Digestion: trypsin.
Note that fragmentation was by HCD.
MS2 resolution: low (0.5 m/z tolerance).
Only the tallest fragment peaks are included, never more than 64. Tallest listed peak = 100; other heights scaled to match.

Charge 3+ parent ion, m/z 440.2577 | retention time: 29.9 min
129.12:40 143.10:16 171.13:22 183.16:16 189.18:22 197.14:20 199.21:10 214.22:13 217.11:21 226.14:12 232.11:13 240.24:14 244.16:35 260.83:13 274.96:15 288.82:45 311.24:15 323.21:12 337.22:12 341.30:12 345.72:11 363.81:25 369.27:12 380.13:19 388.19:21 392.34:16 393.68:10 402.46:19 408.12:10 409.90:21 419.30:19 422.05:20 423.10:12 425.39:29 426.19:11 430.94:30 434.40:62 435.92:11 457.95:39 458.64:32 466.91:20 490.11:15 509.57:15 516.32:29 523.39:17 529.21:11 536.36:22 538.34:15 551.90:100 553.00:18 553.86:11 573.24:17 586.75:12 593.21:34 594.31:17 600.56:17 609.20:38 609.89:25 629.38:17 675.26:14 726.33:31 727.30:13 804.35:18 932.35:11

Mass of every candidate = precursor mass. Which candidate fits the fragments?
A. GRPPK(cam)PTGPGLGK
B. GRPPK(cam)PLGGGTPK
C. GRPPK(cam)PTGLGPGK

B, GRPPK(cam)PLGGGTPK. The b and y ions that match come to 10 for A, 15 for B and 11 for C.

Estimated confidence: fairly high
Matched peaks:
m/z 129.12: y1-H2O
m/z 214.22: b2
m/z 226.14: y2-H2O
m/z 244.16: y2
m/z 311.24: b3
m/z 345.72: b6++
m/z 363.81: y8++
m/z 408.12: b4
m/z 430.94: b8++
m/z 434.40: precursor-H2O+++
m/z 516.32: y6
m/z 538.34: b11++
m/z 586.75: b12++
m/z 593.21: b5
m/z 594.31: b5 iso1
m/z 629.38: y7
m/z 726.33: y8
m/z 727.30: y8 iso1